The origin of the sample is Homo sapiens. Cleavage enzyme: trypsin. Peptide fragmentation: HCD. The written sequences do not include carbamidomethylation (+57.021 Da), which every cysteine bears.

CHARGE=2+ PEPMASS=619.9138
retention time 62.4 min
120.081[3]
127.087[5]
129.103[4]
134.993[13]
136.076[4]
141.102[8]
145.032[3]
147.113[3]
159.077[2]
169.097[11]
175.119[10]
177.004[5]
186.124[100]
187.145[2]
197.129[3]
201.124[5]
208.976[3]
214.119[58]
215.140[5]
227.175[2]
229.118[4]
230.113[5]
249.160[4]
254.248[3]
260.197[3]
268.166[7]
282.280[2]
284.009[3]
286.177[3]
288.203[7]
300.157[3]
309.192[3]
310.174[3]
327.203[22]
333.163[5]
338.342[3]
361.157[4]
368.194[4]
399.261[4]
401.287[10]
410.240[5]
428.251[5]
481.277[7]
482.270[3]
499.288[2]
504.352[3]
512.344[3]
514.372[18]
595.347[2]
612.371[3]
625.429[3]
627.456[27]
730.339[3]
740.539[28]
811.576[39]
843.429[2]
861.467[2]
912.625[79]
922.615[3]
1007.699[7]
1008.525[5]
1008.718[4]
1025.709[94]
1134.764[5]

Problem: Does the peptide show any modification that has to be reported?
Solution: No modification to report.

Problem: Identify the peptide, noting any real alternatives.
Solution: NVLTAILLLLR (secure, 99%)

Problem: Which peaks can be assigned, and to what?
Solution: 175.119 is y_1, 288.203 is y_2, 401.287 is y_3, 514.372 is y_4, 627.456 is y_5, 740.539 is y_6, 811.576 is y_7, 912.625 is y_8, 1025.709 is y_9, 214.119 is b_2, 327.203 is b_3, 428.251 is b_4, 499.288 is b_5, 612.371 is b_6, 1007.699 is y_9-H2O, 504.352 is y_9-H2O++, 309.192 is b_3-H2O, 310.174 is b_3-NH3, 410.240 is b_4-H2O, 481.277 is b_5-H2O, 595.347 is b_6-NH3, 186.124 is a_2, 187.145 is internal-LT-CO, 197.129 is internal-LT-H2O, 215.140 is internal-LT, 227.175 is internal-IL, 268.166 is internal-LTA-H2O, 286.177 is internal-LTA, 399.261 is internal-LTAI

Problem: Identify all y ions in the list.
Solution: y1, y2, y3, y4, y5, y6, y7, y8 and y9.

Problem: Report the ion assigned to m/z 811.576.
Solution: It is y_7 at m/z 811.576: the last 7 residues (AILLLLR), charge 1+.

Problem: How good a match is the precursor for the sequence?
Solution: Calc. m/z 619.9134, error +0.7 ppm.